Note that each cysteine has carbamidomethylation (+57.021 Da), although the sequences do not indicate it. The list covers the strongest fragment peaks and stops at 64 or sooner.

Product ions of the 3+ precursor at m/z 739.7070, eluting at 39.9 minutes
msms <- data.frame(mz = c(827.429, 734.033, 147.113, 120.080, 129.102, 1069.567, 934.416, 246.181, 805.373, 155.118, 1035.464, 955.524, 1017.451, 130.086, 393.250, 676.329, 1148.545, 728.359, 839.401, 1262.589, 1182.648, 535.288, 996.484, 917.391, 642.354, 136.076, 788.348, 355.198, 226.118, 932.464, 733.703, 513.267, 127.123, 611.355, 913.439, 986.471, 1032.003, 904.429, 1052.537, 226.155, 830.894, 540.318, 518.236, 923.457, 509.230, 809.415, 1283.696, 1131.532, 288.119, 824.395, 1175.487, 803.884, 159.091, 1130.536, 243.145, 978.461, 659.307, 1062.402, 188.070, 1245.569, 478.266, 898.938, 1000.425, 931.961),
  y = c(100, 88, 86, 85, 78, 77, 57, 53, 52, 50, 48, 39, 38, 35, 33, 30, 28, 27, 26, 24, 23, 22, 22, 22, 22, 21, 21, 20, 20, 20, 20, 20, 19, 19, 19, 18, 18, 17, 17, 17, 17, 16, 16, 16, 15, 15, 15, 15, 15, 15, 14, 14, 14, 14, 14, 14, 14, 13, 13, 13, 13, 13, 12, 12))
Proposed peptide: [Delta:H(2)C(2)]-KAEGTYEETLNKSEAFFVK 90%
PTMs: an acetaldehyde adduct on the N-terminus | Intensity explained: 90% | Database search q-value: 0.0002 | Neutral mass: 2216.099 Da
Assigned peaks: 120.080 = F immonium, 127.123 = a1, 129.102 = y1-H2O, 130.086 = y1-NH3, 136.076 = Y immonium, 147.113 = y1, 155.118 = b1, 226.155 = b2, 243.145 = internal-NK, 246.181 = y2, 288.119 = internal-EGT, 355.198 = b3, 393.250 = y3, 478.266 = y8 2+, 509.230 = b9-H2O 2+, 513.267 = b5, 518.236 = b9 2+, 535.288 = y9 2+, 540.318 = y4, 611.355 = y5, 642.354 = y11 2+, 659.307 = b6-NH3, 676.329 = b6, 733.703 = parent-H2O 3+, 734.033 = parent-NH3 3+, 788.348 = b7-NH3, 803.884 = b14 2+, 805.373 = b7, 809.415 = y7-H2O, 827.429 = y7, 830.894 = b15-NH3 2+, 839.401 = b15 2+, 904.429 = b16-NH3 2+, 917.391 = b8-NH3, 923.457 = y16-NH3 2+, 931.961 = y16 2+, 932.464 = y16 2+ iso1, 934.416 = b8, 955.524 = y8, 986.471 = b17 2+, 996.484 = y17 2+, 1017.451 = b9-H2O, 1032.003 = y18 2+, 1035.464 = b9, 1052.537 = y9-NH3, 1069.567 = y9, 1130.536 = b10-H2O, 1131.532 = b10-H2O iso1, 1148.545 = b10, 1182.648 = y10, 1245.569 = b11-NH3, 1262.589 = b11, 1283.696 = y11

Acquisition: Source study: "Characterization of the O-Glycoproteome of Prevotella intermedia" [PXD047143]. The biological source of the sample is Prevotella intermedia ATCC 25611 = DSM 20706. Enzyme used for proteolysis: trypsin. What were the spectra measured on? Orbitrap Fusion Lumos.